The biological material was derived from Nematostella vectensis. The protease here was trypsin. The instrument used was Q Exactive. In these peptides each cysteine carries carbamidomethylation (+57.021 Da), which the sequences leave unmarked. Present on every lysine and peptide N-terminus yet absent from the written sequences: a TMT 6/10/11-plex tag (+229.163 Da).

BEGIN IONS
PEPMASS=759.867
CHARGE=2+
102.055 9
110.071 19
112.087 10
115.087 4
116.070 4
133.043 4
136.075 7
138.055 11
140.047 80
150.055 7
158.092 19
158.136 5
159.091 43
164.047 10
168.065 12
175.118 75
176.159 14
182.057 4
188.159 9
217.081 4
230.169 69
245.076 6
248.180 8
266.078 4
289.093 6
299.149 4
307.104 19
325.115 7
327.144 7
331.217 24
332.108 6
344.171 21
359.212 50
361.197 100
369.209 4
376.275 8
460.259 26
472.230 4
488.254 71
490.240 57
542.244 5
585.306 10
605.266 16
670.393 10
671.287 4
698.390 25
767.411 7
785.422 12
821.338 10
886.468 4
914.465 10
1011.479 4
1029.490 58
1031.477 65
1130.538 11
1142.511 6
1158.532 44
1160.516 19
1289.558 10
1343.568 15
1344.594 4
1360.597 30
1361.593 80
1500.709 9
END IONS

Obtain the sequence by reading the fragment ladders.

The precursor at m/z 759.867, charge 2+, has a neutral mass of 1517.719 Da.

Start at 19.018 (water plus a proton) and follow the y series from the C-terminus:
y1 175.118: +156.100 = R
y2 361.197: +186.079 = W
y3 490.240: +129.043 = E
y4 605.266: +115.026 = D
y6 821.338: +216.072 = a gap that fits D + T, or E + S (order open)
y8 1031.477: +210.139 = a gap that fits L/I + P (order open)
y9 1160.516: +129.039 = E
Last y ion to MH+: 358.21 = E with the terminal +229.16

b-ion ladder, read starting at the N-terminus, from a single proton (1.007):
b1 359.212: +358.205 = E with the terminal +229.16
b2 488.254: +129.042 = E
b3 585.306: +97.052 = P
b4 698.390: +113.084 = L/I
b5 785.422: +87.032 = S
b6 914.465: +129.043 = E
b7 1029.490: +115.025 = D
b8 1158.532: +129.042 = E
Subtract the last b ion from the whole peptide (MH+, less water): 342.18 = a gap that fits R + W (order open)

Match: EEPLSEDEWR, calculated mass 1517.720 Da. These steps cannot tell L from I.

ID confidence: confident, 99%
Peaks accounted for:
102.055	immonium E
112.087	immonium R-NH3
158.092	y1-NH3
159.091	immonium W
175.118	y1
217.081	internal-SE
230.169	cleaved tag
245.076	internal-ED
331.217	a1
332.108	internal-SED
344.171	y2-NH3
359.212	b1
361.197	y2
460.259	a2
472.230	y3-H2O
488.254	b2
490.240	y3
542.244	internal-PLSED
585.306	b3
605.266	y4
670.393	a4
671.287	internal-PLSEDE
698.390	b4
767.411	b5-H2O
785.422	b5
821.338	y6
886.468	a6
914.465	b6
1011.479	b7-H2O
1029.490	b7
1031.477	y8
1130.538	a8
1142.511	y9-H2O
1158.532	b8
1160.516	y9